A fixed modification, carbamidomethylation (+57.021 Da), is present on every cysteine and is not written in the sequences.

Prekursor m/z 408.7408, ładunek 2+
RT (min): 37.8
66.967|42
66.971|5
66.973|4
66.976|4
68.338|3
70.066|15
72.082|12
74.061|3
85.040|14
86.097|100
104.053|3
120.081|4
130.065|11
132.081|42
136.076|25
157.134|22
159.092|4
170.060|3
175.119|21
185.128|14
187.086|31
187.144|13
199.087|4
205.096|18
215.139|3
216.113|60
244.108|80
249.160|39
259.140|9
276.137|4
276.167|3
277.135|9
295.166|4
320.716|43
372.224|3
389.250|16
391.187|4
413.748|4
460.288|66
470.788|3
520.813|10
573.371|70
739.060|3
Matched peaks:
y1 175.119
y2 276.167
y3 389.250
y4 460.288
y5 573.371
b2 244.108
y2-NH3 259.140
y3-NH3 372.224
a2 216.113
int. IA-CO 157.134
int. IA 185.128
int. LT-CO 187.144
int. LT 215.139
imm(T) 74.061
imm(L/I) 86.097
imm(W) 159.092
Candidates:
1) GWIALTR, confident
Molecular formula: C38H61N11O9 | Calculated monoisotopic mass: 815.4654 Da | Error: +2.0 ppm | Explained intensity: 57% | Cleavages seen: 5 of 6 | Species: Caulobacter vibrioides

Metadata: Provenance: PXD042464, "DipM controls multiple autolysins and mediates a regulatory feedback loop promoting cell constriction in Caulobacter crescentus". The sample comes from Caulobacter vibrioides. Digestion was done with trypsin. Mass spectrometer Q Exactive Plus, fragmentation HCD.